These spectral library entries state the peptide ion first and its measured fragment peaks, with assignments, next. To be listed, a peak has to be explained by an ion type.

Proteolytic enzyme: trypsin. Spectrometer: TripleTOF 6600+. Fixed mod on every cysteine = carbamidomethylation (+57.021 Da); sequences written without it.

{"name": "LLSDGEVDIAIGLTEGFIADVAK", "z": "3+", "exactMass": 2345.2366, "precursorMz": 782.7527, "peakList": [[102.055, 13, "Imm-E"], [120.080, 9, "Imm-F"], [147.110, 12, "y1"], [171.115, 7, "int(IG)"], [199.180, 20, "a2"], [218.150, 7, "y2"], [227.173, 13, "b2"], [300.158, 7, "int(DIA)"], [317.216, 9, "y3"], [432.242, 18, "y4"], [447.228, 7, "int(EGFI)"], [468.241, 7, "b5-H2O"], [503.288, 16, "y5"], [615.301, 10, "b6"], [616.372, 9, "y6"], [763.436, 18, "y7"], [811.393, 16, "b8-H2O"], [820.453, 100, "y8"], [829.400, 32, "b8"], [924.482, 20, "b9-H2O"], [942.495, 20, "b9"], [949.495, 48, "y9"], [995.496, 9, "b10-H2O"], [1013.516, 41, "b10"], [1050.553, 61, "y10"], [1126.598, 16, "b11"], [1163.612, 9, "y11"], [1183.636, 27, "b12"], [1202.647, 7, "y12-H2O"], [1220.657, 59, "y12"], [1296.690, 7, "b13"], [1386.768, 4, "y14-H2O"], [1404.778, 9, "y14"], [1499.865, 2, "y15-H2O"]]}
Est. probability: 99%